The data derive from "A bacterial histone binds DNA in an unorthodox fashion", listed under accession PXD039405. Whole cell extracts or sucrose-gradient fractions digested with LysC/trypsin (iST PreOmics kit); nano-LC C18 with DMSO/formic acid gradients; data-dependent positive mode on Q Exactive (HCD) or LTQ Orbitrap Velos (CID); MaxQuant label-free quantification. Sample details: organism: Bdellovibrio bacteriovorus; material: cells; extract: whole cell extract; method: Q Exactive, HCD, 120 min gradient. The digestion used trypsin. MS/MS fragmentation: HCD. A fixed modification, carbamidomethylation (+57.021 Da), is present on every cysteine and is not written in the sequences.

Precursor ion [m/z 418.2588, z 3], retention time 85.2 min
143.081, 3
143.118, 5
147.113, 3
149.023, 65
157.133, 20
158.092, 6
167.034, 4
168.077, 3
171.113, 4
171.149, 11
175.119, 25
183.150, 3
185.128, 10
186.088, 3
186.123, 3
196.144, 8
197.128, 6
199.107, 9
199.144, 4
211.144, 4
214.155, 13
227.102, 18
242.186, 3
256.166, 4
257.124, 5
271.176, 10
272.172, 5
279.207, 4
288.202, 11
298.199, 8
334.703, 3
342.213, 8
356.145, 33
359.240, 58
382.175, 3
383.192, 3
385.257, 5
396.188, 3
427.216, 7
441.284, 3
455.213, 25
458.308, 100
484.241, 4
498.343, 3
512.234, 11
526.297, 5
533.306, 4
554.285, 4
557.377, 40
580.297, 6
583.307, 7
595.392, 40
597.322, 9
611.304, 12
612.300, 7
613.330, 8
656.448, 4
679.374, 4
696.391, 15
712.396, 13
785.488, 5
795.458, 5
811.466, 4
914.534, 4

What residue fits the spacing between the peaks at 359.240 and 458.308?
gap=99.068; residue=valine (V); residue mass=99.068

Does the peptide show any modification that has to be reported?
None.

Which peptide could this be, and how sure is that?
LKPEEVVVALR
Confidence: 0.99

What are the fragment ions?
{"y1": 175.119, "y2": 288.202, "y3": 359.240, "y4": 458.308, "y5": 557.377, "y6": 656.448, "y7": 785.488, "y8": 914.534, "b2": 242.186, "b5": 597.322, "b6": 696.391, "b7": 795.458, "y1-NH3": 158.092, "y2-NH3": 271.176, "y3-NH3": 342.213, "y4-NH3": 441.284, "b5-NH3": 580.297, "internal-VA-CO": 143.118, "internal-AL-CO": 157.133, "internal-VA": 171.113, "internal-VV-CO": 171.149, "internal-AL": 185.128, "internal-PE-CO": 199.107, "internal-VV": 199.144, "internal-PE": 227.102, "internal-PEE": 356.145, "internal-PEEV": 455.213, "internal-KPEE": 484.241, "internal-PEEVV": 554.285}

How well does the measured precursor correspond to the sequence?
The error is -0.4 ppm relative to the theoretical m/z of 418.2590.

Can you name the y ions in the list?
y1, y2, y3, y4, y5, y6, y7 and y8.

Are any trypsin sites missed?
No.

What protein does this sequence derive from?
KAP NTPase domain-containing protein (Bd0194, Q6MR98, Bdellovibrio bacteriovorus), residues 290 to 300.